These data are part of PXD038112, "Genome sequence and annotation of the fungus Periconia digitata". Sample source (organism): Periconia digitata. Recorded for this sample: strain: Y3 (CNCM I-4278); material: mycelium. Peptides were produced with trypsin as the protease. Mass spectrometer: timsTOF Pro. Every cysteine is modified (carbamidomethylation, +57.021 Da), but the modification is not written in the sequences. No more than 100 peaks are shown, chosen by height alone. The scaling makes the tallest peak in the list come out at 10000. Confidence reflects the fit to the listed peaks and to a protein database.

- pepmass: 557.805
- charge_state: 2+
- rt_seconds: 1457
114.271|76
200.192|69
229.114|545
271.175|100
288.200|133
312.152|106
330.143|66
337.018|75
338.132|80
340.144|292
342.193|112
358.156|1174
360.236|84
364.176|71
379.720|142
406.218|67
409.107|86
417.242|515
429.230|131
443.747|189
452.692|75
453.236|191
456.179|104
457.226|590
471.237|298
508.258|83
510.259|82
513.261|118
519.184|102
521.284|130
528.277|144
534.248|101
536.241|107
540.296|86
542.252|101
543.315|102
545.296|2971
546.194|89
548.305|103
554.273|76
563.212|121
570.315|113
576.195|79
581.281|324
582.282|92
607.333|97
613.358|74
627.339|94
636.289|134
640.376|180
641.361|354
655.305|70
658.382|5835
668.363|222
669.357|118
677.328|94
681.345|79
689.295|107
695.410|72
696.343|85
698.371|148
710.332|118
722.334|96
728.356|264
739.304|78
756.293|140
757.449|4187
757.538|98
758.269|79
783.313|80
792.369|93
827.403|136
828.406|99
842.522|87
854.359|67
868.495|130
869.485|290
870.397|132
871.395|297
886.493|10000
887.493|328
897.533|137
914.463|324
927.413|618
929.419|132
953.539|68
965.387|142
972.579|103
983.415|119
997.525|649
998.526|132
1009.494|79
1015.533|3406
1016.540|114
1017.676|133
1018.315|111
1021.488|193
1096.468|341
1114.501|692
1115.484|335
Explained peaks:
288.200: y(2) +IR
417.242: y(3) +E
545.296: y(4) +Q
658.382: y(5) +L
757.449: y(6) +V
886.493: y(7) +E
443.747: y(7)^2
1015.533: y(8) +E
229.114: b(2) +VE
358.156: b(3) +E
457.226: b(4) +V
570.315: b(5) +L
698.371: b(6) +Q
827.403: b(7) +E
271.175: y(2)-NH3
528.277: y(4)-NH3
640.376: y(5)-H2O
641.361: y(5)-NH3
868.495: y(7)-H2O
997.525: y(8)-H2O
340.144: b(3)-H2O
681.345: b(6)-NH3
429.230: a(4)
471.237: internal EEVL
828.406: b(7) 13C
887.493: y(7) 13C
998.526: y(8)-H2O 13C
1016.540: y(8) 13C
ID: VEEVLQEIR (99%)
Modified residues: none
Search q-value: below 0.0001
Protein's organism: Periconia digitata
Precursor neutral mass: 1113.595 Da
Order taken from the database: I8-R9